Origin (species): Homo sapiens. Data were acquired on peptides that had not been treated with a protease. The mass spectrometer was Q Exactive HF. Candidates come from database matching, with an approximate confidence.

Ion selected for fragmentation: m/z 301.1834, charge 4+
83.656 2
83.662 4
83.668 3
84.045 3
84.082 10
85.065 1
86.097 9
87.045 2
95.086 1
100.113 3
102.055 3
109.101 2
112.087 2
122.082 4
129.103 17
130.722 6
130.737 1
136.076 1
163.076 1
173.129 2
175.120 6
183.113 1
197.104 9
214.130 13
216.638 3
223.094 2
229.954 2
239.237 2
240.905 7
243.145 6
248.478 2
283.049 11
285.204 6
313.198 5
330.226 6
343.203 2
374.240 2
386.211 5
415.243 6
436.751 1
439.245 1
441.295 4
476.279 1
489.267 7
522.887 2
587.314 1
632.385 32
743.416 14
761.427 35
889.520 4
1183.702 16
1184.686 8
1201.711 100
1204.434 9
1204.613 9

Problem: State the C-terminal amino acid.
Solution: R (arginine).

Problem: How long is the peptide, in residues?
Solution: Residues: 10.

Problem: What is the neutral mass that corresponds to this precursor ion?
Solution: Computed: 1200.704 Da. Method: (m/z − 1.00728) × 4.

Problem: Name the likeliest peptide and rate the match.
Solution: GRVKESITRR
Probability correct: 0.99

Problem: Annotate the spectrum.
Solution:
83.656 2 ?
83.662 4 ?
83.668 3 ?
84.045 3 imm E-H2O
84.082 10 imm K-NH3
85.065 1 ?
86.097 9 imm L/I
87.045 2 ?
95.086 1 ?
100.113 3 ?
102.055 3 imm E
109.101 2 ?
112.087 2 imm R-NH3
122.082 4 ?
129.103 17 ?
130.722 6 ?
130.737 1 ?
136.076 1 ?
163.076 1 ?
173.129 2 ?
175.120 6 y1
183.113 1 ?
197.104 9 b2-NH3
214.130 13 b2
216.638 3 y3^2
223.094 2 ?
229.954 2 ?
239.237 2 ?
240.905 7 ?
243.145 6 ?
248.478 2 ?
283.049 11 ?
285.204 6 a3
313.198 5 b3
330.226 6 ?
343.203 2 b9^3
374.240 2 ?
386.211 5 ?
415.243 6 y3-NH3
436.751 1 y7-NH3^2
439.245 1 ?
441.295 4 b4
476.279 1 ?
489.267 7 ?
522.887 2 ?
587.314 1 ?
632.385 32 y5
743.416 14 y6-H2O
761.427 35 y6
889.520 4 y7
1183.702 16 ?
1184.686 8 ?
1201.711 100 precursor
1204.434 9 ?
1204.613 9 ?